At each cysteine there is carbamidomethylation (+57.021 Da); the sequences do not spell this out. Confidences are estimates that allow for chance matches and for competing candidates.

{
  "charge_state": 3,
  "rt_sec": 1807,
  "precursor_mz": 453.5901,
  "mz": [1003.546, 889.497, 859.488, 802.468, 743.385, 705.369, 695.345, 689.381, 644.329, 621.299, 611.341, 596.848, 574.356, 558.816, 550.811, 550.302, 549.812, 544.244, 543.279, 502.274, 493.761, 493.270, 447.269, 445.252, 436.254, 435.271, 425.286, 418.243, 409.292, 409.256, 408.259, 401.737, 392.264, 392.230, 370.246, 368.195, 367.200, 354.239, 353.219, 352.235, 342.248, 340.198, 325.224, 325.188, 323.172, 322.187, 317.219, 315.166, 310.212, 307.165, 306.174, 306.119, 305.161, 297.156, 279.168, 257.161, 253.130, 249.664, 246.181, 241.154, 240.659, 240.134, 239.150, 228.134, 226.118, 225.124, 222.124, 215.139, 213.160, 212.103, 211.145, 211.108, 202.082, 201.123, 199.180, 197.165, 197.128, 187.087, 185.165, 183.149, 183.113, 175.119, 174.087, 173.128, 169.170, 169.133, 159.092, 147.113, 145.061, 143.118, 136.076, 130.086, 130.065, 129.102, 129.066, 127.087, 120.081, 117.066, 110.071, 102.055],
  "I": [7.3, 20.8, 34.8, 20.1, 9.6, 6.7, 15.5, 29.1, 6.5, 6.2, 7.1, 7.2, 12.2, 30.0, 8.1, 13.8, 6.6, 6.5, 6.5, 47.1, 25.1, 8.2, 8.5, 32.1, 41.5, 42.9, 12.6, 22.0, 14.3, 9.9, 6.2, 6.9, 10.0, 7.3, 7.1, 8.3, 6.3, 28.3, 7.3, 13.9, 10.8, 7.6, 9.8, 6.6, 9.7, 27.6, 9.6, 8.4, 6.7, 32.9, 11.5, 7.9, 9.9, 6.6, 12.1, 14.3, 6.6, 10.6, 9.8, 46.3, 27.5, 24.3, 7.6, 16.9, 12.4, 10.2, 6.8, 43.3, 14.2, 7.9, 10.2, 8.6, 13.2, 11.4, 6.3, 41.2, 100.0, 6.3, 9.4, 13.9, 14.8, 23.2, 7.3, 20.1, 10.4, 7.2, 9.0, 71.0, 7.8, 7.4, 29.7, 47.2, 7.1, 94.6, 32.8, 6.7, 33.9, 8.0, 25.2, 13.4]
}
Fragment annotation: 147.113 is y1, 246.181 is y2, 317.219 is y3, 574.356 is y5, 689.381 is y6, 802.468 is y7, 401.737 is y7 2+, 889.497 is y8, 445.252 is y8 2+, 1003.546 is y9, 502.274 is y9 2+, 558.816 is y10 2+, 129.102 is y1-H2O, 130.086 is y1-NH3, 279.168 is y5-NH3 2+, 493.270 is y9-H2O 2+, 493.761 is y9-NH3 2+, 549.812 is y10-H2O 2+, 550.302 is y10-NH3 2+, 225.124 is b2-H2O, 102.055 is a1, 215.139 is a2, 297.156 is int(LNS-H2O), 315.166 is int(LNS)
Match: EILNSLDKEAVK (confident, 99%)
Monoisotopic mass: 1357.7453 Da
Precursor error: +2.3 ppm
Share of listed intensity explained: 33%
Cleavages seen: 9 of 11
Protein's organism: Homo sapiens
Precursor neutral mass: 1357.748 Da
Order not shown by the fragments: E1-I2, K8-E9

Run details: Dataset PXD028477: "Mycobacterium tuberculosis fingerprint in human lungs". Species in the dataset: Homo sapiens and Mycobacterium tuberculosis H37Rv. Recorded for this sample: material: exhaled breath condensate; extract: total protein, trypsin digest. Proteolysis was carried out with trypsin. MS used: Q Exactive HF-X.